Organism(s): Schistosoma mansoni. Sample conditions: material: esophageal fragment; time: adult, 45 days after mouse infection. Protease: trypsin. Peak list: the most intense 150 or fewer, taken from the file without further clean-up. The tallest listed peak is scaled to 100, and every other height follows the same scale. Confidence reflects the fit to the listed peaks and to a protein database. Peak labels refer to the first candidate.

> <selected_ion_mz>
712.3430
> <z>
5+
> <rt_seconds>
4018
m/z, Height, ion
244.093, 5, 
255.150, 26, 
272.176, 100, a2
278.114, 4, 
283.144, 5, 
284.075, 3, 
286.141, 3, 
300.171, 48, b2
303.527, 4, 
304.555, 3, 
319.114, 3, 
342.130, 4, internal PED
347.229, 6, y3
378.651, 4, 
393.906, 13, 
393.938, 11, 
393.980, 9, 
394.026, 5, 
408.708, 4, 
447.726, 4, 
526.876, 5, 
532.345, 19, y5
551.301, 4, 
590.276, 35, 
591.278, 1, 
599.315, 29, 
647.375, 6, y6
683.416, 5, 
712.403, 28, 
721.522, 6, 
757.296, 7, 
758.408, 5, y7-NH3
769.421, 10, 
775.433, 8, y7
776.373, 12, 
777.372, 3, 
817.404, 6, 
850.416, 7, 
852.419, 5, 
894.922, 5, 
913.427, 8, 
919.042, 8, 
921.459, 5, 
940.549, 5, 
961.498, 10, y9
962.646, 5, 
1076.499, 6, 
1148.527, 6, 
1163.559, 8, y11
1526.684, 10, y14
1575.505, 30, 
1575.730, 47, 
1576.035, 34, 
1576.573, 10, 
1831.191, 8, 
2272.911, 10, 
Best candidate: WIVPEDYNHVQAEVTHLFSESDADQDGKLSK [90%]
Monoisotopic mass: 3556.6747 Da
Error: +1.1 ppm
Share of listed intensity explained: 33%
Backbone bonds with an ion: 8 of 30
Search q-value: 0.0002
From protein: Reticulocalbin-3 (G4V611)
Residues: 259-289
Neutral mass: 3556.679 Da
Residues whose order the peaks leave open: W1-I2, V3-L17, F18-E20, S21-D22, A23-D24, G27-K28, L29-K31